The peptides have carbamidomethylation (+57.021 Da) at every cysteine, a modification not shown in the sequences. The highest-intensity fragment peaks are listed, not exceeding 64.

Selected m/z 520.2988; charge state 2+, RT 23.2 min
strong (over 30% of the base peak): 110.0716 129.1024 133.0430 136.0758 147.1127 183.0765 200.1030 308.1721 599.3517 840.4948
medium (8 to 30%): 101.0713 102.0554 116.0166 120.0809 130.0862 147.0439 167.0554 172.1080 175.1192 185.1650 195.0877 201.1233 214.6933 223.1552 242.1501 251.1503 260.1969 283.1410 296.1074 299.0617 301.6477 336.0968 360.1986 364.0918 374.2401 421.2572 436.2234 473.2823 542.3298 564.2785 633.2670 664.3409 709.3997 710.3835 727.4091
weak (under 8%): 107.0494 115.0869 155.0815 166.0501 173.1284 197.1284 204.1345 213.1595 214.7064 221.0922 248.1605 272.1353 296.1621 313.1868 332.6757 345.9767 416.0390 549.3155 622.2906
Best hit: AQIQGPANIK (confidence 99%)
Mods: none; Elemental formula: C45H78N14O14; Matched intensity: 38%; Cleavages seen: 7 of 9; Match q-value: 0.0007
Explained peaks: 101.0713 -> Q immonium, 129.1024 -> y1-18, 130.0862 -> y1-17, 147.1127 -> y1, 172.1080 -> a2, 183.0765 -> b2-17, 200.1030 -> b2, 260.1969 -> y2, 283.1410 -> internal QGP, 296.1621 -> b3-17, 313.1868 -> b3, 374.2401 -> y3, 542.3298 -> y5, 599.3517 -> y6, 710.3835 -> y7-17, 727.4091 -> y7, 840.4948 -> y8

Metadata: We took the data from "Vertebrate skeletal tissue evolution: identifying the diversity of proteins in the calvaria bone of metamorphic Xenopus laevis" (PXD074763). The sample comes from Xenopus laevis. The study characterises the protein composition of calvaria (frontoparietal) bone from metamorphic Xenopus laevis tadpoles, to compare variation between sister proteins produced by gene duplication. Bone matrix proteins were extracted sequentially with guanidine (E1) and then EDTA (E2) and analysed by shotgun proteomics. Protein cleavage by trypsin. Acquisition details: instrument Q Exactive HF-X, fragmentation HCD.